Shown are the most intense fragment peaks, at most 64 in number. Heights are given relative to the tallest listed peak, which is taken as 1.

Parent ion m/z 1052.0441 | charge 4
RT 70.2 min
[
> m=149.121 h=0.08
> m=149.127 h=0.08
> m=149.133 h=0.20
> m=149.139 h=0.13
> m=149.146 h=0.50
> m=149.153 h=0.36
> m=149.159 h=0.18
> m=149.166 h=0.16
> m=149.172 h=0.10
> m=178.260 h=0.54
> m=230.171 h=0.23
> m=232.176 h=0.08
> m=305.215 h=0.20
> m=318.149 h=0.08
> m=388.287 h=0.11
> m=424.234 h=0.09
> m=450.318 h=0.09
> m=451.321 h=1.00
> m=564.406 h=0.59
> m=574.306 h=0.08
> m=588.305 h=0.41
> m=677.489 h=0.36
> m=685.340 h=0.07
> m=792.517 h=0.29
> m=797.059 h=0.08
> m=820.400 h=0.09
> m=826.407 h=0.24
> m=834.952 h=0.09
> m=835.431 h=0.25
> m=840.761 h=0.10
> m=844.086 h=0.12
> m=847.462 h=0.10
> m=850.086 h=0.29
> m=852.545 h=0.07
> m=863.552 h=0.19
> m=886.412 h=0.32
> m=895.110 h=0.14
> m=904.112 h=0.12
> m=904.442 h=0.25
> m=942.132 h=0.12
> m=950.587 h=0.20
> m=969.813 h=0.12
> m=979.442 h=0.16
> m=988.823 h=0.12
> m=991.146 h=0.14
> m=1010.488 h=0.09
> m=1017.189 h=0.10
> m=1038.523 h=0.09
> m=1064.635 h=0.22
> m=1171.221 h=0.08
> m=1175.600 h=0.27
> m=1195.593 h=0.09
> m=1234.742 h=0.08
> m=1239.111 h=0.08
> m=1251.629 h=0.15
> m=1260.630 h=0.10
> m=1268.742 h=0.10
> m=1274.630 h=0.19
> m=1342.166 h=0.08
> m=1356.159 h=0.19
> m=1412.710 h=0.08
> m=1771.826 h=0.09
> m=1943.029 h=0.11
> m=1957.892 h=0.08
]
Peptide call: [+304.2071]-QREEQAEPD[-18.0106]GTEDADK[+304.2071]SAYLM[+15.9949]GLNSADLLK[+304.2071] - 0.75; or [+304.2071]-QREEQAEPDGTED[-18.0106]ADK[+304.2071]SAYLM[+15.9949]GLNSADLLK[+304.2071] - 0.05
Positional isomers that this scan does not fully resolve.
Assignments for the leading candidate:
[
> m=149.121 h=0.08 "n/a"
> m=149.127 h=0.08 "n/a"
> m=149.133 h=0.20 "n/a"
> m=149.139 h=0.13 "n/a"
> m=149.146 h=0.50 "n/a"
> m=149.153 h=0.36 "n/a"
> m=149.159 h=0.18 "n/a"
> m=149.166 h=0.16 "n/a"
> m=149.172 h=0.10 "n/a"
> m=178.260 h=0.54 "n/a"
> m=230.171 h=0.23 "n/a"
> m=232.176 h=0.08 "n/a"
> m=305.215 h=0.20 "tag ion"
> m=318.149 h=0.08 "internal-LM[+15.9949]G"
> m=388.287 h=0.11 "n/a"
> m=424.234 h=0.09 "b4^2"
> m=450.318 h=0.09 "n/a"
> m=451.321 h=1.00 "y1"
> m=564.406 h=0.59 "y2"
> m=574.306 h=0.08 "n/a"
> m=588.305 h=0.41 "b7^2"
> m=677.489 h=0.36 "y3"
> m=685.340 h=0.07 "b9^2"
> m=792.517 h=0.29 "y4"
> m=797.059 h=0.08 "n/a"
> m=820.400 h=0.09 "n/a"
> m=826.407 h=0.24 "b17^3"
> m=834.952 h=0.09 "n/a"
> m=835.431 h=0.25 "n/a"
> m=840.761 h=0.10 "n/a"
> m=844.086 h=0.12 "n/a"
> m=847.462 h=0.10 "b4"
> m=850.086 h=0.29 "b18^3"
> m=852.545 h=0.07 "n/a"
> m=863.552 h=0.19 "y5"
> m=886.412 h=0.32 "b13^2"
> m=895.110 h=0.14 "n/a"
> m=904.112 h=0.12 "n/a"
> m=904.442 h=0.25 "b19^3"
> m=942.132 h=0.12 "b20^3"
> m=950.587 h=0.20 "y6"
> m=969.813 h=0.12 "n/a"
> m=979.442 h=0.16 "b15^2"
> m=988.823 h=0.12 "n/a"
> m=991.146 h=0.14 "b21^3"
> m=1010.488 h=0.09 "n/a"
> m=1017.189 h=0.10 "n/a"
> m=1038.523 h=0.09 "n/a"
> m=1064.635 h=0.22 "y7"
> m=1171.221 h=0.08 "n/a"
> m=1175.600 h=0.27 "b7"
> m=1195.593 h=0.09 "b16^2"
> m=1234.742 h=0.08 "y9"
> m=1239.111 h=0.08 "b17^2"
> m=1251.629 h=0.15 "n/a"
> m=1260.630 h=0.10 "n/a"
> m=1268.742 h=0.10 "n/a"
> m=1274.630 h=0.19 "b18^2"
> m=1342.166 h=0.08 "n/a"
> m=1356.159 h=0.19 "b19^2"
> m=1412.710 h=0.08 "b20^2"
> m=1771.826 h=0.09 "b13"
> m=1943.029 h=0.11 "n/a"
> m=1957.892 h=0.08 "b15"
]

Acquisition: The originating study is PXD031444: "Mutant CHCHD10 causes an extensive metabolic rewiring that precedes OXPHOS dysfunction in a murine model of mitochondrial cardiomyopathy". organism=Mus musculus. Enzymatic digestion was performed using trypsin. Measured on Orbitrap Fusion Lumos (HCD).